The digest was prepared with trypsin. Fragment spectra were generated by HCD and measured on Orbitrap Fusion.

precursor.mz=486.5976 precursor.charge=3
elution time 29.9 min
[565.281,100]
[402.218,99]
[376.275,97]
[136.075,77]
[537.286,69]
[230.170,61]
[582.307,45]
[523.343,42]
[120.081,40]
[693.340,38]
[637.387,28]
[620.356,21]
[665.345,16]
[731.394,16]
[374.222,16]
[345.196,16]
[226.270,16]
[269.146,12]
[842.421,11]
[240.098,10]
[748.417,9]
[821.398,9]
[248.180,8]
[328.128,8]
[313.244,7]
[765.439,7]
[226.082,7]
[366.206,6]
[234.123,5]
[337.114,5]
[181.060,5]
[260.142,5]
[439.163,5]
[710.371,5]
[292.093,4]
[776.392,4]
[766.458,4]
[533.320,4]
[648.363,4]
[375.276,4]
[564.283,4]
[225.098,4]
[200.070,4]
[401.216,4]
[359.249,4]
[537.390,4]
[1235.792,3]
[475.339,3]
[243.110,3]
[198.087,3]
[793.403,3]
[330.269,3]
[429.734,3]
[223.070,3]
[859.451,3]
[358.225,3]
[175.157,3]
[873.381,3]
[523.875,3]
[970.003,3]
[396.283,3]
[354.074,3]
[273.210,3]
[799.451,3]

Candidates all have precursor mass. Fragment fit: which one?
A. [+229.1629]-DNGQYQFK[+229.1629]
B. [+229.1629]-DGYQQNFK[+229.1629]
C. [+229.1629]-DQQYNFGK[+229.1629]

Selected: B, [+229.1629]-DGYQQNFK[+229.1629].

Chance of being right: 99%
Ions assigned: 376.28: y1 +K[+229.1629]; 523.34: y2 +F; 637.39: y3 +N; 765.44: y4 +Q; 345.20: b1 +[+229.1629]-D; 402.22: b2 +G; 565.28: b3 +Y; 693.34: b4 +Q; 821.40: b5 +Q; 359.25: y1-NH3; 620.36: y3-NH3; 748.42: y4-NH3; 374.22: a2; 537.29: a3; 665.35: a4; 793.40: a5; 243.11: int(QN); 120.08: Imm-F; 136.08: Imm-Y; 230.17: whole tag